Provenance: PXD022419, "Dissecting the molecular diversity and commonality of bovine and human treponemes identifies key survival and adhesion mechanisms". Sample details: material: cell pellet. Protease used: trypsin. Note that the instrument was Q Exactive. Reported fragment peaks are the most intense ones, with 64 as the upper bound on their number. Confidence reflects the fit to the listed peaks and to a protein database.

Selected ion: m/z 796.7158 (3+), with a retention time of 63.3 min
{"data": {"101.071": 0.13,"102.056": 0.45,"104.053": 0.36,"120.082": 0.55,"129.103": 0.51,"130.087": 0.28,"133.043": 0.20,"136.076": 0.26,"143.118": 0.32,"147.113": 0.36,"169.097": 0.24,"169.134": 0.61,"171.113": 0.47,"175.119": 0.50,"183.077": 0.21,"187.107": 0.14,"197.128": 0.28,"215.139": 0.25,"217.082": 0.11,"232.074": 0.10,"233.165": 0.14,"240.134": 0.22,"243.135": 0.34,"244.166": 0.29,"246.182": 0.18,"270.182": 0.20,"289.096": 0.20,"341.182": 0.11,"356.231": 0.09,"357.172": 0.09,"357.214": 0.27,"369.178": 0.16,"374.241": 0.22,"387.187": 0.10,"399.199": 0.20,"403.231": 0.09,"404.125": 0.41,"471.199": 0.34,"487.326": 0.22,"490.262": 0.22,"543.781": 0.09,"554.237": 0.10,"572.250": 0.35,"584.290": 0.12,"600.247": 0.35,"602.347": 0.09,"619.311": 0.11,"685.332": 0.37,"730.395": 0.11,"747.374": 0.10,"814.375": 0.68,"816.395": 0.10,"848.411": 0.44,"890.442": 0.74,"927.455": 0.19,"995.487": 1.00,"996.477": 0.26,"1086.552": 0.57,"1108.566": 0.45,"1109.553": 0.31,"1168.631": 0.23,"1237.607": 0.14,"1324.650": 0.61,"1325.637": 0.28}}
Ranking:
1. TPAAC[Carbamidomethyl]AIELEMDPVC[Carbamidomethyl]QDIQVK (almost certain)
Formula: C100H166N26O35S3 | Calculated mass: 2387.1171 Da | Precursor mass error: +3.5 ppm | Cleavages seen: 13 of 20 | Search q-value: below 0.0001
Fragment assignments: 101.07 (imm. Q), 102.06 (imm. E), 104.05 (imm. M), 129.10 (y1-H2O), 130.09 (y1-NH3), 133.04 (imm. C(cam)), 147.11 (y1), 171.11 (a2), 240.13 (int(PAA)), 244.17 (y4++), 246.18 (y2), 341.18 (b4), 356.23 (y3-H2O), 357.21 (y3-NH3), 374.24 (y3), 404.13 (int(C[Carbamidomethyl]QD)), 471.20 (int(PAAC[Carbamidomethyl]A)), 487.33 (y4), 543.78 (y9++), 554.24 (b6-H2O), 572.25 (b6), 584.29 (int(PAAC[Carbamidomethyl]AI)), 600.25 (int(PVC[Carbamidomethyl]QD)), 602.35 (y5), 685.33 (b7), 730.40 (y6), 814.38 (b8), 890.44 (y7), 927.46 (b9), 1086.55 (y9)
Further peaks fit a co-eluting peptide: GLVSEIFTQESIDR, 2+, precursor 797.41. Ions: 175.12 (y1), 270.18 (b3), 403.23 (y3), 490.26 (y4), 848.41 (y7), 1108.57 (y9), 1237.61 (y10)